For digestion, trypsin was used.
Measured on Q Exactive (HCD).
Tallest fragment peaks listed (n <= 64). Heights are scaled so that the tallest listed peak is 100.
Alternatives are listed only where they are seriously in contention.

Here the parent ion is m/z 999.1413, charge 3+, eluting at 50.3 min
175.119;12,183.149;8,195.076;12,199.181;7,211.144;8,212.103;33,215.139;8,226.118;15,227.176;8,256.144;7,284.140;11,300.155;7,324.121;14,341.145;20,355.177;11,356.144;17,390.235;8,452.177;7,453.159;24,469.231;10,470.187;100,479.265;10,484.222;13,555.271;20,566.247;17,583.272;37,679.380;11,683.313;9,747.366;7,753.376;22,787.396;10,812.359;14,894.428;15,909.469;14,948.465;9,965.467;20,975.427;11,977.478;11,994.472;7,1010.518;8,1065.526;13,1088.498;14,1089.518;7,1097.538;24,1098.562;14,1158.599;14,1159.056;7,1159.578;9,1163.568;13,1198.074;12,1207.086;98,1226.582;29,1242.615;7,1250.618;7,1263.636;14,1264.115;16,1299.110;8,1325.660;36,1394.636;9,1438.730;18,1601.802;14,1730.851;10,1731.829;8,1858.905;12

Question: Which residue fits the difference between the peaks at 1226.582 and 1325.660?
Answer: With a residue mass of 99.068, valine (V) matches the gap of 99.078.

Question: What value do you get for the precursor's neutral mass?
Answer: With 1.00728 as the proton mass, (m/z − 1.00728) × 3 = 2994.402 Da.

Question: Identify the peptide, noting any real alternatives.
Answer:
1. NPEEIPWAEAGAEYIVESTGVFTDKDK (almost certain, 99%)

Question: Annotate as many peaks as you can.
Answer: internal IP-CO (183.149), b2-NH3+ (195.076), internal IP (211.144), b2+ (212.103), internal PW-CO (256.144), internal PW (284.140), b3-NH3+ (324.121), b3+ (341.145), internal PWA (355.177), internal PEE (356.144), y3+ (390.235), b4-H2O+ (452.177), b4-NH3+ (453.159), internal PEEI (469.231), b4+ (470.187), internal PWAE (484.222), b5-NH3+ (566.247), b5+ (583.272), y6+ (753.376), y8+ (909.469), y18++ (965.467), y9+ (1010.518), y20++ (1065.526), y10+ (1097.538), y22-H2O++ (1198.074), y22++ (1207.086), y11+ (1226.582), y23++ (1263.636), y12+ (1325.660), b13+ (1394.636), y13+ (1438.730), y14+ (1601.802), y15+ (1730.851), y17+ (1858.905)

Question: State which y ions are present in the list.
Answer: y3, y6, y8, y9, y10, y11, y12, y13, y14, y15, y17, y18, y20, y22 and y23.